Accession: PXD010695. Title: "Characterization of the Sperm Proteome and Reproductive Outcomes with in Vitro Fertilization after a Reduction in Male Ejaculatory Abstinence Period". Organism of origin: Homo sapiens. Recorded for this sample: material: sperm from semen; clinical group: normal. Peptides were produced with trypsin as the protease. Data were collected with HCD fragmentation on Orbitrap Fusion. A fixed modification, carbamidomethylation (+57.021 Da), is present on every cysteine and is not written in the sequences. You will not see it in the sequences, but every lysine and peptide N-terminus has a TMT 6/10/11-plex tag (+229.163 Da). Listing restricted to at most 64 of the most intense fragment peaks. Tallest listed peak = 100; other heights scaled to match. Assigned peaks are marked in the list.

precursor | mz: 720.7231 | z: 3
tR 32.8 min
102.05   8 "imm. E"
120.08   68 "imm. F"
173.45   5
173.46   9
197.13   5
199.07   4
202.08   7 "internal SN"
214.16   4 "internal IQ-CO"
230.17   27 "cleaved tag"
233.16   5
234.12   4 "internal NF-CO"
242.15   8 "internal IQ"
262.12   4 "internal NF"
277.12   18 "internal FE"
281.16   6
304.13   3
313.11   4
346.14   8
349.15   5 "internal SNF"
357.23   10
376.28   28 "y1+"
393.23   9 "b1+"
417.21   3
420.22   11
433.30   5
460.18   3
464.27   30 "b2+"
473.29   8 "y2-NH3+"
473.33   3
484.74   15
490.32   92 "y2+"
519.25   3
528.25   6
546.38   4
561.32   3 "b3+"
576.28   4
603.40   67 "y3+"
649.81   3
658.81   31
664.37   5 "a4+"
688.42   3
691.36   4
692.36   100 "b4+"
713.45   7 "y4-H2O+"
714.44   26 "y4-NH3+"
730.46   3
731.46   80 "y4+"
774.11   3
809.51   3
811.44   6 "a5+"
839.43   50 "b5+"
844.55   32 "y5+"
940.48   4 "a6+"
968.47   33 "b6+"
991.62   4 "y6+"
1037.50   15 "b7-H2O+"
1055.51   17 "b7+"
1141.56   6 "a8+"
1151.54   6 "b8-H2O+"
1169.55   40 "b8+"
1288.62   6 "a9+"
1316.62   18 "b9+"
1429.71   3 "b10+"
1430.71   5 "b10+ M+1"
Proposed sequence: YAPMFESNFIQINK (confident)
PTMs: only the fixed ones | Molecular formula: C95[13C]8H156N20[15N]2O26S | Matched intensity: 84% | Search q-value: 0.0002 | Protein's organism: Homo sapiens | Precursor neutral mass: 2159.147 Da | Order taken from the database: none